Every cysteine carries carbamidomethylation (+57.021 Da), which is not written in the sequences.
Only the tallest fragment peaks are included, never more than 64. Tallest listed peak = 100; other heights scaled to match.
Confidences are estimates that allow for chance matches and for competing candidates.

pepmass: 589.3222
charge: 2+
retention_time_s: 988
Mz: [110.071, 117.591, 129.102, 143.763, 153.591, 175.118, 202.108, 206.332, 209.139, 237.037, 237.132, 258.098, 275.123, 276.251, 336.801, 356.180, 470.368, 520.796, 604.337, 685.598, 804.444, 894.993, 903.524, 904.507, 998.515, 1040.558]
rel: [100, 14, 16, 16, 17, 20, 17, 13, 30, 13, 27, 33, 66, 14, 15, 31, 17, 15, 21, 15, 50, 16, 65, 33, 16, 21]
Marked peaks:
  175.118 y1 +R
  604.337 y6
  804.444 y8 +TV
  903.524 y9 +V
  1040.558 y10 +H
  520.796 y10++
  275.123 b2 +HH
  356.180 b3-H2O
  209.139 HV-CO internal
  237.132 HV internal
  110.071 imm. H
Candidates, best first:
  HHVTVTALSGR (confidence 0.99)
Elemental formula: C50H84N18O15 | Error: -5.5 ppm | Explained intensity: 63% | Cleavages seen: 5 of 10 | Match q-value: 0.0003 | Protein: Ribosomal RNA small subunit methyltransferase E (NITMOv2_2478, A0A0K2GD58) | Protein positions: 47-57 | Order not fixed by the main ion series: T4-V5, T6-G10

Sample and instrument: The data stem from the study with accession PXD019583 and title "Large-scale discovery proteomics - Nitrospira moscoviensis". Sample from Nitrospira moscoviensis. Sample details: run type: fraction series; strain: M-1; genome: NZ_CP011801.1; material: cells; medium: NOB mineral salts medium with nitrite; setting: membrane bioreactor, steady state; extract: soluble protein fraction, high pH reversed-phase fractionated; fraction: high pH fraction 4. Proteolysis was carried out with trypsin. Spectra were acquired on Q Exactive.